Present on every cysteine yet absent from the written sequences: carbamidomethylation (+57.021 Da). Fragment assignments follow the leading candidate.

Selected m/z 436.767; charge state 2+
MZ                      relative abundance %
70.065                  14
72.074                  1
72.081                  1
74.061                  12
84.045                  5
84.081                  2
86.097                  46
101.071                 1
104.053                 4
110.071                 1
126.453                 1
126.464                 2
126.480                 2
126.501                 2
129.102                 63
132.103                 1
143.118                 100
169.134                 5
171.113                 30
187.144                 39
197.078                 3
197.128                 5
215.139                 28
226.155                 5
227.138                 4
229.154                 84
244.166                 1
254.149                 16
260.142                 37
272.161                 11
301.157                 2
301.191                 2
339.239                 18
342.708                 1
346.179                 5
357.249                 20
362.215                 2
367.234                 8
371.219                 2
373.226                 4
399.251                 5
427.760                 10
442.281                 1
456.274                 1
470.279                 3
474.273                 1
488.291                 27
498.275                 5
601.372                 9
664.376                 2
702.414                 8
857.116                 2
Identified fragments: 143.118 = a2 | 229.154 = y2 | 86.097 = imm L/I | 187.144 = int LT-CO | 260.142 = int MK | 171.113 = b2 | 215.139 = int LT | 488.291 = y4 | 357.249 = y3 | 339.239 = y3-H2O | 254.149 = b3-H2O | 70.065 = imm P | 74.061 = imm T | 272.161 = b3 | 427.760 = prec-H2O 2+ | 601.372 = y5 | 367.234 = b4-H2O | 702.414 = y6 | 197.128 = int LT-H2O | 498.275 = b5-H2O | 346.179 = int TLM | 226.155 = int KP | 399.251 = y7-H2O 2+ | 373.226 = int LMK | 104.053 = imm M | 470.279 = y4-H2O | 371.219 = b7 2+ | 301.191 = y5 2+ | 362.215 = b7-H2O 2+ | 84.081 = imm K-NH3 | 474.273 = int TLMK | 342.708 = y6-H2O 2+ | 244.166 = a3 | 132.103 = y1
Hits:
1) GLTLMKPL, probability 99%
Modified residues: none; Explained intensity: 85%; Backbone bonds with an ion: 6 of 7; Protein: Glutaminase A (SMACR_02525, A0A8S8ZQD4); Species: Sordaria macrospora; Stretches of unproven order: G1-L2

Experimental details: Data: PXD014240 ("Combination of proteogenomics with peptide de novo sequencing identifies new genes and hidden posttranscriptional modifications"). Sample source (organism): Sordaria macrospora. Proteins were proteolysed with trypsin.